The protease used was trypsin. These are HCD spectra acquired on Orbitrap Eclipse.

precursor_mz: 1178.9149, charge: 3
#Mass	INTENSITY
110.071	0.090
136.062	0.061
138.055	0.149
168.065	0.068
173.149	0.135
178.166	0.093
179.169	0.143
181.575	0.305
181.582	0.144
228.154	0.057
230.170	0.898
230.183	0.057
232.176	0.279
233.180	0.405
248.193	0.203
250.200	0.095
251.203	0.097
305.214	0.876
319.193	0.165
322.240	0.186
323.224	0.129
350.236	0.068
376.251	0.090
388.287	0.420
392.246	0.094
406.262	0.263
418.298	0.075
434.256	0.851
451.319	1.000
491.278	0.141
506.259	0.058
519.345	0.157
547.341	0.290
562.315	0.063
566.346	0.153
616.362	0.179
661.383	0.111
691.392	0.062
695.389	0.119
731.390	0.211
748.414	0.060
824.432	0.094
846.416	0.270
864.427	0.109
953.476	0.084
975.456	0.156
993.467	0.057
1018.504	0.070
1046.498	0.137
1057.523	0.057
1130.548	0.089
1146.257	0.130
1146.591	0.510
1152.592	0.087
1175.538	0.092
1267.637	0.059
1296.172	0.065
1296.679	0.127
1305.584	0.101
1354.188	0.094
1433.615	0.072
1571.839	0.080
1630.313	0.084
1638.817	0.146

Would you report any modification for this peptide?
Yes, record a TMTpro tag on the N-terminus, phosphorylation on S3, a TMTpro tag on K11, a TMTpro tag on K14 and a TMTpro tag on K19.

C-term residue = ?
The residue is lysine (K).

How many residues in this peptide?
Peptide length = 19 residues.

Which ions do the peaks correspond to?
451.319  y1
566.346  y2
695.389  y3
824.432  y4
953.476  y5
1571.839  y8
1296.172  y14^2
434.256  b1
547.341  b2
616.362  b3-H3PO4
731.390  b4-H3PO4
846.416  b5-H3PO4
975.456  b6-H3PO4
1046.498  b7-H3PO4
1175.538  b8-H3PO4
1433.615  b10-H3PO4
406.262  a1
519.345  a2
1146.257  precursor-H3PO4^3
691.392  internal EEK(+304.21)
748.414  internal EEK(+304.21)G
305.214  intact tag
1146.591  precursor-H3PO4^3 iso1
1296.679  y14^2 iso1

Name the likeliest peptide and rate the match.
(+304.21)-EIS(+79.97)DDEAEEEK(+304.21)GEK(+304.21)EEEDK(+304.21), very high

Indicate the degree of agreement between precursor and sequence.
m/z (calc) = 1178.9170; error = -1.8 ppm.

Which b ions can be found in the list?
b1 and b2.

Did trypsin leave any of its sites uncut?
2: after K11 and K14.

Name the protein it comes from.
Heat shock protein HSP 90-beta (Hsp90ab1, P11499), residues 224 to 242.